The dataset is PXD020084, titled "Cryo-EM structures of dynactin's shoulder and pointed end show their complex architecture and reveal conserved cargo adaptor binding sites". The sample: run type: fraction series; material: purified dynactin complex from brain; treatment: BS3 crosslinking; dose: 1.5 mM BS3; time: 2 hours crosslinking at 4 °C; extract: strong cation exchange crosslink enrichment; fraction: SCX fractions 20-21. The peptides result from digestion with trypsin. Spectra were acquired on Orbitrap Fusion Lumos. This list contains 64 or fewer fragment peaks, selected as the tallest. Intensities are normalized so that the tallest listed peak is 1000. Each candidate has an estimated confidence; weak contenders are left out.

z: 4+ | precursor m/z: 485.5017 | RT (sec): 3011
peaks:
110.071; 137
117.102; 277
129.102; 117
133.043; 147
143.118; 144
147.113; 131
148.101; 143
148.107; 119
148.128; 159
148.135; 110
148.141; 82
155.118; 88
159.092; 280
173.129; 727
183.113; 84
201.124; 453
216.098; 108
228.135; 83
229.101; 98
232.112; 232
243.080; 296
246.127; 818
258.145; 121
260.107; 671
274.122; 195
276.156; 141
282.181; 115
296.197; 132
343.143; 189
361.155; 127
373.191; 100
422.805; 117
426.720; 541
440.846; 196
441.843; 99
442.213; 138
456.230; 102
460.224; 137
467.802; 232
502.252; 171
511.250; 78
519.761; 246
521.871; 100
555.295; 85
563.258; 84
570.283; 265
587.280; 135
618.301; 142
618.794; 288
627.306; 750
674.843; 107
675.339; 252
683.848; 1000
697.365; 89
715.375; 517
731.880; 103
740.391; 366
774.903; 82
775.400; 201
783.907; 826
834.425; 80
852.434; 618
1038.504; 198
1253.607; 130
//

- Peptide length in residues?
  It has 16 residues.

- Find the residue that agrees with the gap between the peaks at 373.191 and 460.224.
  With a residue mass of 87.032, serine (S) matches the gap of 87.033.

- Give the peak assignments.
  [(147.113, "y1 +K"), (276.156, "y2 +E"), (502.252, "y4 +PE"), (715.375, "y6 +GR"), (852.434, "y7 +H"), (426.720, "y7 2+"), (1038.504, "y8 +W"), (519.761, "y8 2+"), (570.283, "y9 2+ +T"), (1253.607, "y10 +N"), (627.306, "y10 2+"), (683.848, "y11 2+ +L"), (456.230, "y11 3+"), (740.391, "y12 2+ +I"), (783.907, "y13 2+ +S"), (260.107, "b2 +VC[+57.0215]"), (373.191, "b3 +L"), (460.224, "b4 +S"), (129.102, "y1-H2O"), (258.145, "y2-H2O"), (697.365, "y6-H2O"), (834.425, "y7-H2O"), (511.250, "y8-NH3 2+"), (618.301, "y10-H2O 2+"), (618.794, "y10-NH3 2+"), (674.843, "y11-H2O 2+"), (675.339, "y11-NH3 2+"), (731.880, "y12-NH3 2+"), (774.903, "y13-H2O 2+"), (775.400, "y13-NH3 2+"), (442.213, "b4-H2O"), (232.112, "a2"), (173.129, "int(LS-CO)"), (183.113, "int(LS-H2O)"), (201.124, "int(LS)"), (216.098, "int(NT)"), (228.135, "int(LN)"), (246.127, "int(C[+57.0215]L-CO)"), (274.122, "int(C[+57.0215]L)"), (343.143, "int(C[+57.0215]LS-H2O)"), (361.155, "int(C[+57.0215]LS)"), (110.071, "H immonium"), (133.043, "C(cam) immonium"), (159.092, "W immonium")]

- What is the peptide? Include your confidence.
  VC[+57.0215]LSILNTWHGRPEEK (prob. 99%)

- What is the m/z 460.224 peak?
  m/z 460.224 is b4: the first 4 residues (VCLS), charge 1+.